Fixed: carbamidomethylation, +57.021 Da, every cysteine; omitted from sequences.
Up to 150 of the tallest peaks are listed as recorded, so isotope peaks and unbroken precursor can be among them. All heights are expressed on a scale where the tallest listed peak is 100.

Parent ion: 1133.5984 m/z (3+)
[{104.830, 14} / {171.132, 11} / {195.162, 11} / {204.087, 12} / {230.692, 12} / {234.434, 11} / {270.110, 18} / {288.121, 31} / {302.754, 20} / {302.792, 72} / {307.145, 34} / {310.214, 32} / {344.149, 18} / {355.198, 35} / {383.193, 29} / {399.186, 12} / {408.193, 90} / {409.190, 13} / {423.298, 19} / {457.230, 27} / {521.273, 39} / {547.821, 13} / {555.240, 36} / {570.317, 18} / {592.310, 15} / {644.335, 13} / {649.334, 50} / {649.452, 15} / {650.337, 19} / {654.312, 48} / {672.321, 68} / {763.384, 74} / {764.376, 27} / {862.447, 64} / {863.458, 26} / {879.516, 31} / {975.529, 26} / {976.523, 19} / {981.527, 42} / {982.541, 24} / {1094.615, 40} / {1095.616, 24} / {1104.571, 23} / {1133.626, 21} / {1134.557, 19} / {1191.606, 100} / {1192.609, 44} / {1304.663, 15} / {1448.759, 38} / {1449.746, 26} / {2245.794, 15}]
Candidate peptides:
* ETGIGDVPLVILLDDLSEAGSISELVNGALTCK - 0.99
Mass error: +5.7 ppm | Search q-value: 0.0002
Ion assignments: 270.11 (b(3)-H2O), 288.12 (b(3)), 307.15 (y(2)), 310.21 (int VPL), 344.15 (int LDD), 383.19 (b(4)-H2O), 408.19 (y(3)), 423.30 (int PLVI), 457.23 (int LLDD), 521.27 (y(4)), 555.24 (b(6)-H2O), 592.31 (y(5)), 644.34 (y(12)-NH3^2+), 649.33 (y(6)), 650.34 (y(6) isotope), 654.31 (b(7)-H2O), 672.32 (b(7)), 763.38 (y(7)), 862.45 (y(8)), 975.53 (y(9)), 981.53 (b(10)), 1094.62 (b(11)), 1095.62 (b(11) isotope), 1104.57 (y(10)), 1191.61 (y(11)), 1192.61 (y(11) isotope), 1304.66 (y(12)), 1448.76 (y(14))

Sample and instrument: Species in the dataset: Mus musculus and Rattus norvegicus. The protease used was trypsin. Fragmentation | HCD.